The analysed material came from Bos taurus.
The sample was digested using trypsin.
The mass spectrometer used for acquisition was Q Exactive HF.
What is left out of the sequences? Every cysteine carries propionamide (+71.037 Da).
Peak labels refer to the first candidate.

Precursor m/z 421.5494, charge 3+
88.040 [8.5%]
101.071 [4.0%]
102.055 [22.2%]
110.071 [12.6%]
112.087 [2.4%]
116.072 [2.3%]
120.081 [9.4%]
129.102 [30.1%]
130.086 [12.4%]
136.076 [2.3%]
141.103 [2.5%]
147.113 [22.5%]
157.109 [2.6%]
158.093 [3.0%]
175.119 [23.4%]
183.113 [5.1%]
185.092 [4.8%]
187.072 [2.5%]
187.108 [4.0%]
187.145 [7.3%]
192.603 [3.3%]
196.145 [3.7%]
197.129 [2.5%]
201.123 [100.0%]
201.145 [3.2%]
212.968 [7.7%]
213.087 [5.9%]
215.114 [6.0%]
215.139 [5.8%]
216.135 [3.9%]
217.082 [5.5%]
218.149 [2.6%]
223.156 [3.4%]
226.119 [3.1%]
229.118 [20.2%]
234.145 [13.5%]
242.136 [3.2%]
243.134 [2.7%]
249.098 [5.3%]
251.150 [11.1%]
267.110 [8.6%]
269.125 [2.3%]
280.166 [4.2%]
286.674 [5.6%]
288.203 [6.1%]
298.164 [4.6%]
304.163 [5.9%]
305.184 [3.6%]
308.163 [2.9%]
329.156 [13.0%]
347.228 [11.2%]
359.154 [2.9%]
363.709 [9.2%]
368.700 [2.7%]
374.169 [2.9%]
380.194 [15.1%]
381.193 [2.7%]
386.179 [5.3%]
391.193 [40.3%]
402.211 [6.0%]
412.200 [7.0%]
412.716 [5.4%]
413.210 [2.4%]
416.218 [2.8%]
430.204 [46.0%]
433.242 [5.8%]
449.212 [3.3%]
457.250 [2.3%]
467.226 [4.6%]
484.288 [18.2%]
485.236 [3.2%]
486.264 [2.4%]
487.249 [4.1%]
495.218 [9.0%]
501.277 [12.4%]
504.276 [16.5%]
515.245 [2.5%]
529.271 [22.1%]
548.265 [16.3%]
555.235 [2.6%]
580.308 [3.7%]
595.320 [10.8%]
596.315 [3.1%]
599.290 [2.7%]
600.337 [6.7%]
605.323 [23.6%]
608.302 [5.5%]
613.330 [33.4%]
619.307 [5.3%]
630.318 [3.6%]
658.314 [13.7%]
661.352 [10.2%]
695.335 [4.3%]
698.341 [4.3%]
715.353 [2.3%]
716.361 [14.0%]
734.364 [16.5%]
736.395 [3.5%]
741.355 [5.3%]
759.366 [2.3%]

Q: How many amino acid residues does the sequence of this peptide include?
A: The peptide is 11 residues long.

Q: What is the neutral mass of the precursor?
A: Neutral mass: 1261.626 Da; formula: (m/z − 1.00728) × 3.

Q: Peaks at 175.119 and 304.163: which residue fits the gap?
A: The two peaks differ by 129.044; this matches glutamate (E), residue mass 129.043.

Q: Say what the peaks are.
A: 88.040: D immonium, 102.055: E immonium, 112.087: R-NH3 immonium, 157.109: y1-H2O+, 158.093: y1-NH3+, 175.119: y1+, 304.163: y2+, 329.156: b3+, 374.169: y3-NH3+, 391.193: y3+, 402.211: a4+, 430.204: b4+, 486.264: y4-H2O+, 487.249: y4-NH3+, 501.277: a5+, 504.276: y4+, 529.271: b5+, 605.323: y5+, 630.318: a6+, 658.314: b6+, 716.361: y6-H2O+, 734.364: y6+, 741.355: b7-H2O+, 759.366: b7+

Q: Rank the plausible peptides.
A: RGDTVETLSER
Assignment confidence: 99%